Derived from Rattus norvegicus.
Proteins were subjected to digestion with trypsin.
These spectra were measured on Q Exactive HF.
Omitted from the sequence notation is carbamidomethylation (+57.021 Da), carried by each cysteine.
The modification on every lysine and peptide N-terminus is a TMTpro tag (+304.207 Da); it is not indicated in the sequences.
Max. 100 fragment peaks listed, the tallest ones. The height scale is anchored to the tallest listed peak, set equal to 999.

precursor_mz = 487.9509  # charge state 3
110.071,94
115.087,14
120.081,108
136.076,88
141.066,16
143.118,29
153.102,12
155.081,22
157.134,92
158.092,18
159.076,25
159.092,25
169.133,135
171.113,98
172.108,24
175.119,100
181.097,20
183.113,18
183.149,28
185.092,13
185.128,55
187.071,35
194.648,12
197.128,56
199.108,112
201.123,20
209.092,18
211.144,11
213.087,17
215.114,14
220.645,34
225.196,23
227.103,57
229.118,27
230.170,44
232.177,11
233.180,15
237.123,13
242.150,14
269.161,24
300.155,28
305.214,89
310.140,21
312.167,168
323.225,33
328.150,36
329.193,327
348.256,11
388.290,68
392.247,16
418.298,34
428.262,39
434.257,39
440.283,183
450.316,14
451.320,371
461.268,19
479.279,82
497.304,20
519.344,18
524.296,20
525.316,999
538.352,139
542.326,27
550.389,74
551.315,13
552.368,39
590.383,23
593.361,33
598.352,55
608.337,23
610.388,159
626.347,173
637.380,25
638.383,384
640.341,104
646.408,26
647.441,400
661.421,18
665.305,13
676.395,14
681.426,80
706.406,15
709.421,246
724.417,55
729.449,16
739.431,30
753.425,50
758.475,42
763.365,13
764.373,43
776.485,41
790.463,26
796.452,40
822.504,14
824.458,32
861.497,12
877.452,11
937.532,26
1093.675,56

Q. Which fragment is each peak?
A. [(136.076, "immonium Y"), (143.118, "int(GL-CO)"), (155.081, "int(PG)"), (157.134, "int(LA-CO)"), (158.092, "y1-NH3"), (169.133, "int(PV-CO)"), (171.113, "int(GL)"), (175.119, "y1"), (185.092, "int(DP-CO)"), (185.128, "int(LA)"), (197.128, "int(PV)"), (201.123, "int(LD-CO)"), (213.087, "int(DP)"), (215.114, "y2-NH3"), (229.118, "int(LD)"), (242.150, "int(GLA)"), (300.155, "int(ALD)"), (305.214, "tag ion"), (312.167, "y3-NH3"), (329.193, "y3"), (428.262, "y4"), (440.283, "a1"), (497.304, "a2"), (525.316, "y5"), (610.388, "a3"), (638.383, "b3"), (640.341, "y6"), (681.426, "a4"), (709.421, "b4"), (753.425, "y7"), (822.504, "b5"), (824.458, "y8"), (937.532, "b6")]

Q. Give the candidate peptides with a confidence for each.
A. YGLALDPVPGR
Posterior probability: 0.99

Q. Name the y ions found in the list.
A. y1, y3, y4, y5, y6, y7 and y8.

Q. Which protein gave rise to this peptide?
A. Protein bassoon (Bsn, O88778), residues 1687 to 1697.

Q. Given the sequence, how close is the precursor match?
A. The theoretical m/z is 487.9510, which gives an error of -0.2 ppm.

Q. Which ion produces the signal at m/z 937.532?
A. Ion: b6. m/z: 937.532. Corresponds to the first 6 residues (YGLALD), charge 1+.